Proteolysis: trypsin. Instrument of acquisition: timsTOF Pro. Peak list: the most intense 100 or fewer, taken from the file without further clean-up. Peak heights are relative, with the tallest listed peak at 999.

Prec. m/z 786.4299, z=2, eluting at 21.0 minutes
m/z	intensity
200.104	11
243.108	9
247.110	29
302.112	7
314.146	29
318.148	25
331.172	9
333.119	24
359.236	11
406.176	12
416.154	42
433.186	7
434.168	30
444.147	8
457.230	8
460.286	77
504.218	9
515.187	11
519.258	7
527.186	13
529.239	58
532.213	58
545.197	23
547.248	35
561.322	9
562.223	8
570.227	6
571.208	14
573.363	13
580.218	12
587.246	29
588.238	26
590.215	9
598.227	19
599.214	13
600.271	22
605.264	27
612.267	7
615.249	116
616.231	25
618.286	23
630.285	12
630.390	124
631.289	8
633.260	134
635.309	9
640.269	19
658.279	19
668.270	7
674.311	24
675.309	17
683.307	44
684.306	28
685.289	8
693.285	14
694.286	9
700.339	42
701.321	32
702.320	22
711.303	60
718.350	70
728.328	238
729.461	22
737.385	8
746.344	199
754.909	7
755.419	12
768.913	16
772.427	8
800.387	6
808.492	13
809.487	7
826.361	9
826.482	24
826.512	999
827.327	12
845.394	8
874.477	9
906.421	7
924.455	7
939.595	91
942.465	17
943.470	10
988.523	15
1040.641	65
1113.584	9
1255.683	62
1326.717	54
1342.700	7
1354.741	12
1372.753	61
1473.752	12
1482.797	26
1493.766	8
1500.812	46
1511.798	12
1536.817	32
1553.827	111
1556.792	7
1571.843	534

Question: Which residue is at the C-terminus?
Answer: R (arginine).

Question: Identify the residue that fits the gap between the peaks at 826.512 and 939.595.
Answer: That is a gap of 113.083, so it matches leucine or isoleucine (L/I) (residue mass 113.084).

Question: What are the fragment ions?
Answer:
ion	m/z
y3 +IAR	359.236
y4 +T	460.286
y6 +GI	630.390
y7 +V	729.461
y8 +P	826.512
y9 +I	939.595
y10 +T	1040.641
y12 +NW(+31.99)	1372.753
y13 +Q	1500.812
b2 +AQ	200.104
b3 +N	314.146
b4 +W(+31.99)	532.213
b5 +T	633.260
b6 +I	746.344
b8 +PV	942.465
y12-H2O	1354.741
y13-H2O	1482.797
b4-NH3	515.187
b5-H2O	615.249
b5-NH3	616.231
b6-H2O	728.328
b8-H2O	924.455
a4	504.218
a5	605.264
a6	718.350
precursor	1571.843
int QN	243.108
int NW(+31.99)	333.119
int NW(+31.99)T-H2O	416.154
int NW(+31.99)T	434.168
int NW(+31.99)TI	547.248
int QNW(+31.99)T	562.223
b8 M+1	943.470

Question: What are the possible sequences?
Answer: AQNW(+31.99)TIPVGITIAR (0.90)